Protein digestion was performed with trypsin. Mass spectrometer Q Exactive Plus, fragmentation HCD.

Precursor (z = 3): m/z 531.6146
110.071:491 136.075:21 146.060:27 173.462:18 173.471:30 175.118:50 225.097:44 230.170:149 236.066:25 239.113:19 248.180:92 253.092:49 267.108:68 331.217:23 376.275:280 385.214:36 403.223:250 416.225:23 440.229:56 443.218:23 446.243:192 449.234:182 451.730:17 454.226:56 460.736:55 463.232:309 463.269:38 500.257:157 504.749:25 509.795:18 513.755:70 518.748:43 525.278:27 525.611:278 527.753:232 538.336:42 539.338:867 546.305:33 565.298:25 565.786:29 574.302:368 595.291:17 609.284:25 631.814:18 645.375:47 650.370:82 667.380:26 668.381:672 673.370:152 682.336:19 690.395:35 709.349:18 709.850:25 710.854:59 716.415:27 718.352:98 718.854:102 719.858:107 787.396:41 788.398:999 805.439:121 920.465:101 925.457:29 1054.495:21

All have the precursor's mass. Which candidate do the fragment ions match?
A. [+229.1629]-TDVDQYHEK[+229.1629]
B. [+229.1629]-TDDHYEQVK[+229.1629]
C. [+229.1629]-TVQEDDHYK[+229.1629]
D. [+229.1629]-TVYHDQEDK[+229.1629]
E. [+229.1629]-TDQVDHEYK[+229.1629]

E, which is [+229.1629]-TDQVDHEYK[+229.1629].

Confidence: very high, 99%
Fragment ions: 788.398 -> b5+ | 539.338 -> y2+ | 668.381 -> y3+ | 110.071 -> immonium H | 574.302 -> b3+ | 463.232 -> b6++ | 376.275 -> y1+ | 525.611 -> parent-H2O+++ | 403.223 -> y4++ | 527.753 -> b7++ | 446.243 -> b2+ | 673.370 -> b4+ | 230.170 -> tag ion | 805.439 -> y4+ | 920.465 -> y5+ | 650.370 -> y3-H2O+ | 267.108 -> HE internal | 454.226 -> b6-H2O++ | 460.736 -> y5++ | 253.092 -> DH internal | 645.375 -> a4+ | 225.097 -> DH-CO internal | 518.748 -> b7-H2O++ | 546.305 -> a3+ | 925.457 -> b6+ | 565.786 -> y7-NH3++ | 609.284 -> b8++ | 565.298 -> y7-H2O++ | 331.217 -> b1+ | 136.075 -> immonium Y | 1054.495 -> b7+ | 239.113 -> HE-CO internal | 631.814 -> y8++ | 451.730 -> y5-H2O++